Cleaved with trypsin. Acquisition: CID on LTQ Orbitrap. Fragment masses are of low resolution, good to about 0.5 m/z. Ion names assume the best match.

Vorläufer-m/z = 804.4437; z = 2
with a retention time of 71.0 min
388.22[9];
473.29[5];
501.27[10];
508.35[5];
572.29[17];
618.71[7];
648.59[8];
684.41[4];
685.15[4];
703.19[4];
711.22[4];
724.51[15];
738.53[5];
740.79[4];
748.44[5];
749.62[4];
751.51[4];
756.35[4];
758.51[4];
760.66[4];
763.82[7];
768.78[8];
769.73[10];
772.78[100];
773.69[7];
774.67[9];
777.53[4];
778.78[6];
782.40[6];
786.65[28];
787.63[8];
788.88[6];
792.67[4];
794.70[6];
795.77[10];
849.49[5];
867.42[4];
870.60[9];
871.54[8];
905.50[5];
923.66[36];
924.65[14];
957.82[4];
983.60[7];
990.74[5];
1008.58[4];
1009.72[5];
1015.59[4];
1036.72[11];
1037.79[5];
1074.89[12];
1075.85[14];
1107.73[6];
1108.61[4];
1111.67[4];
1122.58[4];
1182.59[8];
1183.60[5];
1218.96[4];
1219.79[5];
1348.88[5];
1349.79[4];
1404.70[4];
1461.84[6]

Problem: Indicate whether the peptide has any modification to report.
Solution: Yes, the peptide has cyclisation to pyroglutamate on the N-terminus and oxidation on M3.

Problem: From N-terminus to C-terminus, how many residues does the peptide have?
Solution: A total of 14 residues.

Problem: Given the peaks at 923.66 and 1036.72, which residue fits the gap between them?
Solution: Delta = 113.06; match: leucine or isoleucine (L/I) (residue mass 113.08).

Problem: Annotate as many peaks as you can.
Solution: 786.65: y7, 923.66: y8 +H, 1036.72: y9 +I, 1107.73: y10 +A, 388.22: b3 +(-17.03)-QEM(+15.99), 501.27: b4 +I, 572.29: b5 +A, 1008.58: b9, 1122.58: b10 +N, 1348.88: b12 +LL, 1461.84: b13 +L, 473.29: a4, 795.77: precursor-H2O²⁺, 787.63: y7 M+1, 924.65: y8 M+1, 1037.79: y9 M+1, 1108.61: y10 M+1

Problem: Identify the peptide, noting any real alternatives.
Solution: (-17.03)-QEM(+15.99)IAIHSVNLLLK, confident, 99%

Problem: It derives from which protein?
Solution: Intermembrane lipid transfer protein VPS13C (Vps13c, Q8BX70), residues 3348 to 3361.

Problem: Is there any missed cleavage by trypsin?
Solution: No site was missed.

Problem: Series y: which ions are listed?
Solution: y7, y8, y9 and y10.